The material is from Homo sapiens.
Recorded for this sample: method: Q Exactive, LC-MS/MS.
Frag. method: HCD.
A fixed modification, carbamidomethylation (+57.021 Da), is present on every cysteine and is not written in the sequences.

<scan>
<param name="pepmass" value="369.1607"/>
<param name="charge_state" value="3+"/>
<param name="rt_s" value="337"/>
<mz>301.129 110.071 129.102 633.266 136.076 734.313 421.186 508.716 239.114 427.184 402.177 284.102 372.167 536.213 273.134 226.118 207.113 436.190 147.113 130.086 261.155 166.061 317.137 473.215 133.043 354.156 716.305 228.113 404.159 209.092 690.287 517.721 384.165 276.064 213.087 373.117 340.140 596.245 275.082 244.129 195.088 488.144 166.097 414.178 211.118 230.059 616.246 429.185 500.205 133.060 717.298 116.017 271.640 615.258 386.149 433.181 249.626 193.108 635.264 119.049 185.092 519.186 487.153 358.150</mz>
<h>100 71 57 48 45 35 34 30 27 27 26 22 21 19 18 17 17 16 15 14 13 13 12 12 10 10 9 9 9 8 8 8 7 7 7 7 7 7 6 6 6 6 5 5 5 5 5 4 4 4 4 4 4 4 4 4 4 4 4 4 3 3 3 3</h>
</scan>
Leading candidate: AYHTPDCNK (almost certain, 99%)
Mods: only the fixed ones | Molecular formula: C46H68N14O16S | Calculated mass: 1104.4658 Da | Error: -5.0 ppm | Backbone bonds with an ion: 8 of 8 | From protein: Betaine--homocysteine S-methyltransferase 1 (BHMT, Q93088) | Position in protein: 250-258 | Observed mass: 1104.460 Da | Residues whose order the peaks leave open: none
Peak labels: 147.113 -> y1 +K, 261.155 -> y2 +N, 421.186 -> y3 +C, 536.213 -> y4 +D, 633.266 -> y5 +P, 317.137 -> y5++, 734.313 -> y6 +T, 436.190 -> y7++ +H, 517.721 -> y8++ +Y, 372.167 -> b3 +AYH, 473.215 -> b4 +T, 129.102 -> y1-H2O, 130.086 -> y1-NH3, 244.129 -> y2-NH3, 404.159 -> y3-NH3, 519.186 -> y4-NH3, 615.258 -> y5-H2O, 616.246 -> y5-NH3, 716.305 -> y6-H2O, 427.184 -> y7-H2O++, 508.716 -> y8-H2O++, 354.156 -> b3-H2O, 207.113 -> a2, 185.092 -> int PD-CO, 211.118 -> int HT-CO, 213.087 -> int PD, 239.114 -> int HT, 273.134 -> int YH-CO, 275.082 -> int CN, 276.064 -> int DC, 301.129 -> int YH, 373.117 -> int PDC, 384.165 -> int YHT-H2O, 402.177 -> int YHT, 110.071 -> imm(H), 133.043 -> imm(C(cam)), 136.076 -> imm(Y)